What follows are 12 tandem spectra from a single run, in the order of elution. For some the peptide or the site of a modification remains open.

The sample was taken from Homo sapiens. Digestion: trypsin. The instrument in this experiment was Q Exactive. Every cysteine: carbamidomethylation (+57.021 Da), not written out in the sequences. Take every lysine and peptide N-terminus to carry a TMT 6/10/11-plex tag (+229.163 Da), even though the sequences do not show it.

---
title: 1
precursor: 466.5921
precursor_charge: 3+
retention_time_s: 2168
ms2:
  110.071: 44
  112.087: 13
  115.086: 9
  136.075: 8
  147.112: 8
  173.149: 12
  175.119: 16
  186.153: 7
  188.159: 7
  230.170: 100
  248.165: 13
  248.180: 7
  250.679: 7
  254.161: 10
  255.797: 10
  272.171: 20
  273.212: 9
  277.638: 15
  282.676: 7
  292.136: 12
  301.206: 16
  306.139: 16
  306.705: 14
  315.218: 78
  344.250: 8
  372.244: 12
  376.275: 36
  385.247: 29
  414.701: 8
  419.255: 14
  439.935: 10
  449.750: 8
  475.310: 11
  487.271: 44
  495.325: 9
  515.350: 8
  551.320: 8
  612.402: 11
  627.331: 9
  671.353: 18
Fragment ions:
376.275 y1
315.218 y3^2
301.206 b1
372.244 b2
487.271 b3
515.350 y2-NH3
612.402 y3-NH3
306.705 y3-NH3^2
671.353 b5-H3PO4
273.212 a1
344.250 a2
112.087 imm. R-NH3
230.170 intact tag
Assignment: AADTT[+79.9663]PRK [fairly confident, 85%]; or AADT[+79.9663]TPRK [doubtful, 10%]

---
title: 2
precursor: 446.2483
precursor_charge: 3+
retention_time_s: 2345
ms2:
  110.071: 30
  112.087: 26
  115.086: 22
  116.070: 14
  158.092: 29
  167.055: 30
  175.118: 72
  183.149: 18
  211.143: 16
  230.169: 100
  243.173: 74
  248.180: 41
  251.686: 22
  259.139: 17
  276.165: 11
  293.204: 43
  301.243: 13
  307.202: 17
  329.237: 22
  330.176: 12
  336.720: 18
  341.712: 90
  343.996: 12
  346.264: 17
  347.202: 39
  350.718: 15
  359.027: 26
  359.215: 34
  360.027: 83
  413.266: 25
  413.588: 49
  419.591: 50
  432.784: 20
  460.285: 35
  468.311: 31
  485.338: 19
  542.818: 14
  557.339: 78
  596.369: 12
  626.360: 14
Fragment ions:
175.118 y1
276.165 y2
347.202 y3
460.285 y4
557.339 y5
329.237 b1
485.338 b2
243.173 b2^2
307.202 b3^2
158.092 y1-NH3
259.139 y2-NH3
330.176 y3-NH3
626.360 y6-H3PO4
468.311 b2-NH3
596.369 b3-NH3
341.712 b4-H3PO4^2
301.243 a1
413.588 precursor-H3PO4^3
183.149 internal-PL-CO
211.143 internal-PL
112.087 imm. R-NH3
230.169 intact tag
Assignment: VRQS[+79.9663]PLATR [confident, 99%]

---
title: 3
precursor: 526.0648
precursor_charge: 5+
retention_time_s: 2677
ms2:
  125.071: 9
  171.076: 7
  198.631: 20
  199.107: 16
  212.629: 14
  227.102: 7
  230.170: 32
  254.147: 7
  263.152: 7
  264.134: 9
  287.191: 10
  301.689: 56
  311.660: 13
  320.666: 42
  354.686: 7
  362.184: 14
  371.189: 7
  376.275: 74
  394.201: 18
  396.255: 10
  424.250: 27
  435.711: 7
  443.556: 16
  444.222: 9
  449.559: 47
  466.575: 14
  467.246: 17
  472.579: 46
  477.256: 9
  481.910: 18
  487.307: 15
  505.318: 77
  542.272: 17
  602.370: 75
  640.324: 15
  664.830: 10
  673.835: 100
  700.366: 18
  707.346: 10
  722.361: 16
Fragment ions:
376.275 y1
505.318 y2
602.370 y3
301.689 y3^2
287.191 b1
424.250 b2
212.629 b2^2
263.152 b3^2
640.324 b4
320.666 b4^2
371.189 b5^2
435.711 b6^2
542.272 b8^2
394.201 b9^3
487.307 y2-H2O
254.147 b3-H2O^2
311.660 b4-H2O^2
362.184 b5-H2O^2
673.835 b11-H3PO4^2
722.361 b12-H3PO4^2
396.255 a2
199.107 internal-PT
227.102 internal-PE
444.222 internal-TEGR
230.170 intact tag
Assignment: GHTDTEGRPPS[+79.9663]PPPTSTPEK [confident, 98%]

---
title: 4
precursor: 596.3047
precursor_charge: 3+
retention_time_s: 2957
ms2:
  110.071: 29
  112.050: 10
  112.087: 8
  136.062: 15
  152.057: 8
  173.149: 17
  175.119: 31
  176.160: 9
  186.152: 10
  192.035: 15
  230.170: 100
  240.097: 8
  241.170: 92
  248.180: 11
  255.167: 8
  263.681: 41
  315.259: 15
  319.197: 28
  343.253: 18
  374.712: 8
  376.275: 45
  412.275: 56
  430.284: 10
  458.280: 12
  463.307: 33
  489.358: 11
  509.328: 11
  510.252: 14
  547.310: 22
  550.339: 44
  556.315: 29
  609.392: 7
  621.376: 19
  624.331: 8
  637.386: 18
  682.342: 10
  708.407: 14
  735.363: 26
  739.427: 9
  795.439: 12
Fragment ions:
376.275 y1
463.307 y2
550.339 y3
621.376 y4
708.407 y5
795.439 y6
343.253 b1
510.252 b2
735.363 b4
412.275 b2-H3PO4
509.328 b3-H3PO4
637.386 b4-H3PO4
315.259 a1
230.170 intact tag
Assignment: LS[+79.9663]PQQESSASSK [confident, 99%]

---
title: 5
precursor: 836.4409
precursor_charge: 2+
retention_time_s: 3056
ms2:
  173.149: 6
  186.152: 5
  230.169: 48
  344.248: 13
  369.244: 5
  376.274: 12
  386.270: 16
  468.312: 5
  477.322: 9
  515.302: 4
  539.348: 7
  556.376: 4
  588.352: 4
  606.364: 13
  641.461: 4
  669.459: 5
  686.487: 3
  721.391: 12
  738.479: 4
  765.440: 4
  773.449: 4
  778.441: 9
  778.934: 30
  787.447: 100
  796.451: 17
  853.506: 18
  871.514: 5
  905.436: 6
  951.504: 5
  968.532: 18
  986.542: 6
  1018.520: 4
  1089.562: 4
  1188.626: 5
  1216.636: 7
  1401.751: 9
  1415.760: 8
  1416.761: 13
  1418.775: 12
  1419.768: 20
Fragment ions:
376.274 y1
477.322 y2
606.364 y3
721.391 y4
386.270 b1
556.376 b3
669.459 b4
588.352 y3-H2O
905.436 y6-H3PO4
1018.520 y7-H3PO4
1089.562 y8-H3PO4
1188.626 y9-H3PO4
468.312 b2-NH3
539.348 b3-NH3
738.479 b5-H3PO4
853.506 b6-H3PO4
968.532 b7-H3PO4
641.461 a4
787.447 precursor-H3PO4^2
230.169 intact tag
Assignment: RVALS[+79.9663]DDETK [confident, 99%]

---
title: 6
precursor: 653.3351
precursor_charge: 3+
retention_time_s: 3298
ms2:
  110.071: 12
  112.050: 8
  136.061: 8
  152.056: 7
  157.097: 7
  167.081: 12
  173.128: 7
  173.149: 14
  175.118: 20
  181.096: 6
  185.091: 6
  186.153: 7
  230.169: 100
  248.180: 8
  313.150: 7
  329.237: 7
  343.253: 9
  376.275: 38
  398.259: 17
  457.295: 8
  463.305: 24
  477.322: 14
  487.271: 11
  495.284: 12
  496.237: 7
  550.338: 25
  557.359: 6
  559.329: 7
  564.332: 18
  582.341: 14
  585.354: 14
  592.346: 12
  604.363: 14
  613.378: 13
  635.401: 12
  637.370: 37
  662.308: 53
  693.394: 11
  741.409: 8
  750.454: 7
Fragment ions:
376.275 y1
463.305 y2
550.338 y3
637.370 y4
750.454 y5
329.237 b1
496.237 b2
398.259 b2-H3PO4
582.341 b4-H3PO4
662.308 b4-H2O
313.150 internal-PSQ
230.169 intact tag
Assignment: VS[+79.9663]PSPSQESLSSSK [confident, 99%]

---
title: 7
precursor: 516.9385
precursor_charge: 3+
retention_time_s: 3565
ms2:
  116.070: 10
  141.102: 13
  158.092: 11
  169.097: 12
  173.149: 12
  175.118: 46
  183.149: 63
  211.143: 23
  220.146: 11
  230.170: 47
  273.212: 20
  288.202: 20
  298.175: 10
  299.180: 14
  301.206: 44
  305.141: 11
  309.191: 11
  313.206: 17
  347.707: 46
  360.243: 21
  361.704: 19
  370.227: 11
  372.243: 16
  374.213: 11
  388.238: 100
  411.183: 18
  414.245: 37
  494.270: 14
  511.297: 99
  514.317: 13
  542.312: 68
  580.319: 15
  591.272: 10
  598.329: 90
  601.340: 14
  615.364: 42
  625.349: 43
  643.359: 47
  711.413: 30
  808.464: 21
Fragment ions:
175.118 y1
288.202 y2
305.141 y5^2
301.206 b1
388.238 b2
542.312 b4
643.359 b5
158.092 y1-NH3
414.245 y4-H3PO4
511.297 y5-H3PO4
598.329 y6-H3PO4
711.413 y7-H3PO4
808.464 y8-H3PO4
370.227 b2-H2O
625.349 b5-H2O
273.212 a1
360.243 a2
514.317 a4
615.364 a5
183.149 internal-PL-CO
211.143 internal-PL
298.175 internal-PLS
230.170 intact tag
Assignment: ASPGTPLSPGS[+79.9663]LR [confident, 99%]

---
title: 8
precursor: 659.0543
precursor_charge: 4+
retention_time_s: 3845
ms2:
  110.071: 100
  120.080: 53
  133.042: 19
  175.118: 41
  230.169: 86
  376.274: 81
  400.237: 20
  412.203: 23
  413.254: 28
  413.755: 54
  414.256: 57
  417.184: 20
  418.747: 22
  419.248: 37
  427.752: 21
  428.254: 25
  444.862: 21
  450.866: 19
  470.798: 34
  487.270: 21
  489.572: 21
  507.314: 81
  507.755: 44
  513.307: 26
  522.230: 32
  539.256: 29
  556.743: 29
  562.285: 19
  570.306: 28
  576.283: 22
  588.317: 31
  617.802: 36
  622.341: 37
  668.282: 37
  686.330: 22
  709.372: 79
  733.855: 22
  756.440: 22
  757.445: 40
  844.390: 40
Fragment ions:
376.274 y1
507.314 y2
622.341 y3
709.372 y4
556.743 b7^2
417.184 b8^3
450.866 b9^3
522.230 b11^3
507.755 b7-H3PO4^2
576.283 b8-H3PO4^2
733.855 b11-H3PO4^2
110.071 imm. H
133.042 imm. C(cam)
230.169 intact tag
Assignment: RVSS[+79.9663]DEEHTVDSCISDMK [tentative, 60%]; or RVS[+79.9663]SDEEHTVDSCISDMK [doubtful, 25%]

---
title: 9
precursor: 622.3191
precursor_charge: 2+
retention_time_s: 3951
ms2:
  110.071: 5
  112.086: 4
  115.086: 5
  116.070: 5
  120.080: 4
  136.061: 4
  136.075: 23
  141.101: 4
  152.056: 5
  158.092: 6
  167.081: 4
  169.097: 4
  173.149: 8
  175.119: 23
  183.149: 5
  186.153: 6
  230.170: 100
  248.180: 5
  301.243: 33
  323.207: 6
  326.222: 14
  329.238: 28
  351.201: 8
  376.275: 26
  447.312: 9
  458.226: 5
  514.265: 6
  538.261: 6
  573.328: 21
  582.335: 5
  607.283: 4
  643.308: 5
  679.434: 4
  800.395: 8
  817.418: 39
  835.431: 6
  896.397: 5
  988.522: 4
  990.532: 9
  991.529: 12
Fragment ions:
175.119 y1
538.261 y4
329.238 b1
158.092 y1-NH3
607.283 y5-H3PO4
817.418 y7-H3PO4
679.434 b5-H3PO4
301.243 a1
573.328 precursor-H3PO4^2
112.086 imm. R-NH3
136.075 imm. Y
230.170 intact tag
Assignment: VPLS[+79.9663]AYER [confident, 99%]

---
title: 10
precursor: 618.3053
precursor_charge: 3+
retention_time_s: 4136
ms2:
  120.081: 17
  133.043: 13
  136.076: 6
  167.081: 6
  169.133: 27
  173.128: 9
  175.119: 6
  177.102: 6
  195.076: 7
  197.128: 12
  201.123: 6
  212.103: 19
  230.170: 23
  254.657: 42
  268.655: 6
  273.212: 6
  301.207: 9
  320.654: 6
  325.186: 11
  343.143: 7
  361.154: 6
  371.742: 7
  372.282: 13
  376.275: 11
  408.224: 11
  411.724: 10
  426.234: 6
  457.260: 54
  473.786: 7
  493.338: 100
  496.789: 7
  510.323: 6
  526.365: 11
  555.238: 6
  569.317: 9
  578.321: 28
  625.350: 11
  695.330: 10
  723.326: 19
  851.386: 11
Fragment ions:
301.207 b1
555.238 b3
723.326 b5
851.386 b6
457.260 b3-H3PO4
625.350 b5-H3PO4
273.212 a1
695.330 a5
133.043 imm. C(cam)
230.170 intact tag
Assignment: ASS[+79.9663]PAQCVTPVQTVV [leaning, 80%]; or AS[+79.9663]SPAQCVTPVQTVV [doubtful, 10%]

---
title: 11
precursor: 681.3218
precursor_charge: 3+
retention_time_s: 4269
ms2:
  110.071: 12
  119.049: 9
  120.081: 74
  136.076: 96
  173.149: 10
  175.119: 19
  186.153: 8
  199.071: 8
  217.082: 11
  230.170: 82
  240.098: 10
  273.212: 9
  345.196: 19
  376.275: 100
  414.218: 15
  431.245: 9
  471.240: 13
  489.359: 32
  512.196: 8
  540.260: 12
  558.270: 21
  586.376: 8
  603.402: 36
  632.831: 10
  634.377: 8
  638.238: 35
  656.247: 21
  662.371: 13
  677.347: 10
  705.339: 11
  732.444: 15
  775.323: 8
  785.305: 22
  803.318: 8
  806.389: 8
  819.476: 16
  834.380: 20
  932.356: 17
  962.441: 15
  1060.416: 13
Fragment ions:
376.275 y1
489.359 y2
603.402 y3
732.444 y4
819.476 y5
345.196 b1
512.196 b2
656.247 b4
803.318 b5
932.356 b6
1060.416 b7
586.376 y3-NH3
414.218 b2-H3PO4
471.240 b3-H3PO4
558.270 b4-H3PO4
638.238 b4-H2O
705.339 b5-H3PO4
785.305 b5-H2O
834.380 b6-H3PO4
962.441 b7-H3PO4
775.323 a5
199.071 internal-SE-H2O
217.082 internal-SE
120.081 imm. F
136.076 imm. Y
230.170 intact tag
Assignment: DS[+79.9663]GSFEQYSENIK [confident, 99%]

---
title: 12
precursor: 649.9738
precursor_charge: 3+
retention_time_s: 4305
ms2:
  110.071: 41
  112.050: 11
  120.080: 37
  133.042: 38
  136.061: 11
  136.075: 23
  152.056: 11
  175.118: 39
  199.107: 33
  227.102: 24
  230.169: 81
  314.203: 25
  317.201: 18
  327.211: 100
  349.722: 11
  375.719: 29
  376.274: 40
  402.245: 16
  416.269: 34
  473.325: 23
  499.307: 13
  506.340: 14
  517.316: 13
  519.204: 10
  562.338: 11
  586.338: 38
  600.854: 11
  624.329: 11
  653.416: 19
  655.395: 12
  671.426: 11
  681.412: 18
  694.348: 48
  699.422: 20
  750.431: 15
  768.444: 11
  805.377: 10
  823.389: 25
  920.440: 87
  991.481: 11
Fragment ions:
175.118 y1
402.245 y3
694.348 y5
823.389 y6
920.440 y7
991.481 y8
317.201 b1
416.269 b2
517.316 b3
805.377 y6-H2O
499.307 b3-H2O
586.338 b4-H3PO4
699.422 b5-H3PO4
519.204 internal-PEYE
133.042 imm. C(cam)
136.075 imm. Y
230.169 intact tag
Assignment: SVTS[+79.9663]LCAPEYENIR [fairly confident, 95%]